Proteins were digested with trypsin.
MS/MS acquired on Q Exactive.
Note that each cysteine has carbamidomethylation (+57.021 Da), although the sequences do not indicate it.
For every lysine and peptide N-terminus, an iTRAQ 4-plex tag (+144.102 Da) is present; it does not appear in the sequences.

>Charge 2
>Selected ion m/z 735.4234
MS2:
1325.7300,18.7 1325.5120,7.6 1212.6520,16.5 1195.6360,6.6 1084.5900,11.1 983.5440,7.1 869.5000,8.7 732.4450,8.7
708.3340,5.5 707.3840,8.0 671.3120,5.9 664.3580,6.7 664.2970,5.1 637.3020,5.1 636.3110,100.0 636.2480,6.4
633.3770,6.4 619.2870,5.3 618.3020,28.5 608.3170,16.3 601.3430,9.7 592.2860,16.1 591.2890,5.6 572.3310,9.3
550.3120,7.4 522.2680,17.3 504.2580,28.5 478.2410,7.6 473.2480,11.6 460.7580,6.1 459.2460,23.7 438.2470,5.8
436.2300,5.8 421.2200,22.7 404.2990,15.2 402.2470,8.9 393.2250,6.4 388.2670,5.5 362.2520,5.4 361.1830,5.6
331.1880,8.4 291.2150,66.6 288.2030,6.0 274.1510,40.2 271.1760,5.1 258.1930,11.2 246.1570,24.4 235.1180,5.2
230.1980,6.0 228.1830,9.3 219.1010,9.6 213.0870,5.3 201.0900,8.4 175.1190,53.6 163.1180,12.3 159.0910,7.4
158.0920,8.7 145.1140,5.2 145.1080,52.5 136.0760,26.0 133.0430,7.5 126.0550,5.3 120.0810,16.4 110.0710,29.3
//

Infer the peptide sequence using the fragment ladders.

Converting the precursor at m/z 735.4234 (2+) to neutral mass gives 1468.832 Da.

y series | from C-terminus | start H2O + H+ (19.018):
y1 175.1190: +156.1012 = R
y2 288.2030: +113.0840 = L/I
y 633.3770: +345.1740 = residues not identified by this step
y 732.4450: +99.0680 = V
y 869.5000: +137.0550 = H
y 983.5440: +114.0440 = N
y 1084.5900: +101.0460 = T
y 1212.6520: +128.0620 = Q
End of the y ladder to MH+: 257.19 = L/I with the terminal +144.10

b-ion ladder, read starting at the N-terminus, from a single proton (1.007):
b1 258.1930: +257.1857 = L/I with the terminal +144.10
b 601.3430: +343.1500 = residues not identified by this step

What the steps support is LQTNHV[gap 345.1740]LR; they leave the rest open. Read L as L or I.

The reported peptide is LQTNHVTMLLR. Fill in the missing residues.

The gap of 345.1740 is TML, calculated 345.172.
Calculated mass 1468.831 Da; observed 1468.832 Da.

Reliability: secure, 99%
Identified fragments: 110.0710: imm H, 145.1080: cleaved tag, 158.0920: y1-NH3, 175.1190: y1, 230.1980: a1, 258.1930: b1, 271.1760: y2-NH3, 288.2030: y2, 460.7580: b7-H2O++, 601.3430: b4, 633.3770: y5, 732.4450: y6, 869.5000: y7, 983.5440: y8, 1084.5900: y9, 1195.6360: y10-NH3, 1212.6520: y10